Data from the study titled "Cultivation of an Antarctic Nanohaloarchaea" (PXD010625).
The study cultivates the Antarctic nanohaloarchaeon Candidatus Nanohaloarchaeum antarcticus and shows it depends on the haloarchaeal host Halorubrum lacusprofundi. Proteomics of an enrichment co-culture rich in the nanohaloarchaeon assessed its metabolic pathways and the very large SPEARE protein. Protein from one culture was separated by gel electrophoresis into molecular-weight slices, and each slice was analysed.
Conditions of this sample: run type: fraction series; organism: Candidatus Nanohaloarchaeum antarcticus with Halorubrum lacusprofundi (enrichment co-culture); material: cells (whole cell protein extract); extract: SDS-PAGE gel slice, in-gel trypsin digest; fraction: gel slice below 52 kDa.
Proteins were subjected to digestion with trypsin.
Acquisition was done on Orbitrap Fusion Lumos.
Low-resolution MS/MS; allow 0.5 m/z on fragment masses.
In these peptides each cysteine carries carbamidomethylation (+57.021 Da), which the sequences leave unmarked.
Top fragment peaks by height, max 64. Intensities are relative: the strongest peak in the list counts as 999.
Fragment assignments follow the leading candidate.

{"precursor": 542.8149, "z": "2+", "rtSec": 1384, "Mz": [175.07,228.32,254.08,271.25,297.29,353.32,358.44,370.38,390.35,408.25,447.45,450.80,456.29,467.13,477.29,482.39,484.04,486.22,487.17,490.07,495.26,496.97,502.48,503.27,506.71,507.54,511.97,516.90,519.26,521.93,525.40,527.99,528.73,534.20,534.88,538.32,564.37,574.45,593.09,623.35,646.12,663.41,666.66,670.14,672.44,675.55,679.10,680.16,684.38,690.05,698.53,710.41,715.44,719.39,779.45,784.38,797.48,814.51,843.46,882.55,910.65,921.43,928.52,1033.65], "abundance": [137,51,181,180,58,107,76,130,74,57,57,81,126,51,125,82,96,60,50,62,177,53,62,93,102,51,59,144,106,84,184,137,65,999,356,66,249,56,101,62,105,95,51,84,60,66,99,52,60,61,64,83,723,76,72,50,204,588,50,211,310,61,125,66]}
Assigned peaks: y1 at 175.07; b2-NH3 at 254.08; b2 at 271.25; b3-NH3 at 353.32; b3 at 370.38; b4 at 467.13; y5 at 519.26; precursor-H2O^2 at 534.20; b6 at 623.35; y7-NH3 at 698.53; b7 at 710.41; y7 at 715.44; b8-H2O at 779.45; b8 at 797.48; y8 at 814.51; a9 at 882.55; b9 at 910.65
Leading candidate: NRVPVGSSLR
Chance of being right: 0.99
Close rivals: nothing close
Mass error: +0.3 ppm
Matched intensity: 50%
Bond coverage: 8 of 9
Neutral mass: 1083.615 Da